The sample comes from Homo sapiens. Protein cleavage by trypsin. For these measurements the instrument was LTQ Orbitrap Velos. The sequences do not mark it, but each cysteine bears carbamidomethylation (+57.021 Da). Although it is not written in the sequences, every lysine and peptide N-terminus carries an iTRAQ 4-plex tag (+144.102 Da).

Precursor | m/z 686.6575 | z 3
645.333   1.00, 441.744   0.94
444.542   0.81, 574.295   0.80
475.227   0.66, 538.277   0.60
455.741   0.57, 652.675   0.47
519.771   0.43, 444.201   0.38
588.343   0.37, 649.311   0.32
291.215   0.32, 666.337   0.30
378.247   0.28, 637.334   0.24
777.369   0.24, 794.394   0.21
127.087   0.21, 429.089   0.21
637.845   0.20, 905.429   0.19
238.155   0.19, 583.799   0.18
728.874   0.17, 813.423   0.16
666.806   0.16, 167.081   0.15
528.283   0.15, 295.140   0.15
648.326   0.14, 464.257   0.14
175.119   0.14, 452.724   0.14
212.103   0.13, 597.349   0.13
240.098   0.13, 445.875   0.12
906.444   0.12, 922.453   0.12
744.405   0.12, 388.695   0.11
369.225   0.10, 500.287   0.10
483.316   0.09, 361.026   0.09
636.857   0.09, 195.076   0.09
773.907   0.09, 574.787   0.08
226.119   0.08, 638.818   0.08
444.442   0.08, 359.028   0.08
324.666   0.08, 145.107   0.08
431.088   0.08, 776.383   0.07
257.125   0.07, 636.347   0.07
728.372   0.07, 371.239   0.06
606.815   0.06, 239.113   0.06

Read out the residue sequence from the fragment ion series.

Precursor m/z 686.6575, charge 3+, neutral mass 2056.951 Da.

y series, read from the C-terminus, starting from water plus a proton (19.018):
y1 291.215: +272.197 = K(+144.10)
y2 378.247: +87.032 = S
y3 538.277: +160.030 = C(+57.02)
y4 666.337: +128.060 = Q
y5 794.394: +128.057 = Q
y6 922.453: +128.059 = Q
MH+ minus the last y ion: 1135.50 = an open gap

The b series is read from the N-terminus and starts from a proton (1.007):
b? 475.227: +474.220 = an open gap
b? 574.295: +99.068 = V
b? 645.333: +71.038 = A
b? 744.405: +99.072 = V

Given the precursor mass, the b ion at 744.405 and the y ion at 922.453 break bonds that are 392.11 apart: an open gap

The steps fix {474.220}VAV{392.11}QQQCSK, where a mass stands for residues that they leave open.

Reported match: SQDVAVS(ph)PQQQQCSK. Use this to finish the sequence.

474.220: (itraq4)-SQD, 474.220 by calculation
392.11: S(ph)PQ, 392.110 by calculation
Total: 2056.949 Da calculated, 2056.951 Da from the precursor.

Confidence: 99%
Matched peaks: y1 = 291.215; y2 = 378.247; y3 = 538.277; y4 = 666.337; y5 = 794.394; y6 = 922.453; b3 = 475.227; b4 = 574.295; b5 = 645.333; b6 = 744.405; y4-H2O = 648.326; y4-NH3 = 649.311; y4-H2O^2 = 324.666; y5-H2O = 776.383; y5-NH3 = 777.369; y5-H2O^2 = 388.695; y6-NH3 = 905.429; y6-H2O^2 = 452.724; b7-H3PO4 = 813.423; internal-PQ = 226.119; internal-QQ = 257.125; intact tag = 145.107; y6-NH3 13C = 906.444